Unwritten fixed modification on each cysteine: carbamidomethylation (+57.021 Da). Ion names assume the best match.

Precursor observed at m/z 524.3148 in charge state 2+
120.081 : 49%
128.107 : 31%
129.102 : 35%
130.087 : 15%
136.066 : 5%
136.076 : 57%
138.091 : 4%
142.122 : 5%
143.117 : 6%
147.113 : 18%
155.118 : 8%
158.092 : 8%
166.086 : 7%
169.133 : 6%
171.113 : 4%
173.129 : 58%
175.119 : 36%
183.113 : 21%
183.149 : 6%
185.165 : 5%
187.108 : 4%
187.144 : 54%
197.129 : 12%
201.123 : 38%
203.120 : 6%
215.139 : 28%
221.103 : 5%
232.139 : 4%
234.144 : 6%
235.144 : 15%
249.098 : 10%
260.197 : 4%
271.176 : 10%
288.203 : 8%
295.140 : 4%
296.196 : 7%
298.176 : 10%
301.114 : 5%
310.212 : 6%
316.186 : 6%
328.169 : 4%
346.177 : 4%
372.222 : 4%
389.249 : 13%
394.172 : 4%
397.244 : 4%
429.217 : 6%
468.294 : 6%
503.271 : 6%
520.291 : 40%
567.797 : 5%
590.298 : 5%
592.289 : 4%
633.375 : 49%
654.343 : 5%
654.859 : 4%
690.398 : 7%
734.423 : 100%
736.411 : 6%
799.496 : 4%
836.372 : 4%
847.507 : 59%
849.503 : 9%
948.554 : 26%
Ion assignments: 734.423 = y6+; 847.507 = y7+; 173.129 = a2+; 187.144 = int TI-CO; 633.375 = y5+; 520.291 = y4+; 201.123 = b2+; 175.119 = y1+; 215.139 = int TI; 948.554 = y8+; 183.113 = b2-H2O+; 389.249 = y3+; 197.129 = int TI-H2O; 271.176 = y2-NH3+; 298.176 = int TIT-H2O; 158.092 = y1-NH3+; 288.203 = y2+; 296.196 = b3-H2O+; 316.186 = int TIT; 346.177 = int TLM; 372.222 = y3-NH3+; 397.244 = b4-H2O+; 328.169 = int TLM-H2O
Candidate: VTITLMTIR
Conf.: 99%
Modified residues: none | Molecular formula: C46H86N12O13S | Calculated mass: 1046.6158 Da | Error: -0.7 ppm | Explained intensity: 60% | Bond coverage: 8 of 8 | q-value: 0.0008 | Observed mass: 1046.615 Da

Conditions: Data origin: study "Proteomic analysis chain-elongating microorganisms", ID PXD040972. Cell pellets lysed by bead beating in TEAB/NaDOC/B-PER, TCA precipitation, reduction, alkylation, trypsin digestion, HLB SPE; nanoLC C18 (EASY-nLC 1200) with Q Exactive Plus Orbitrap, DDA top 10, label-free quantification. The protein sample was treated with trypsin for digestion. Ions fragmented via HCD.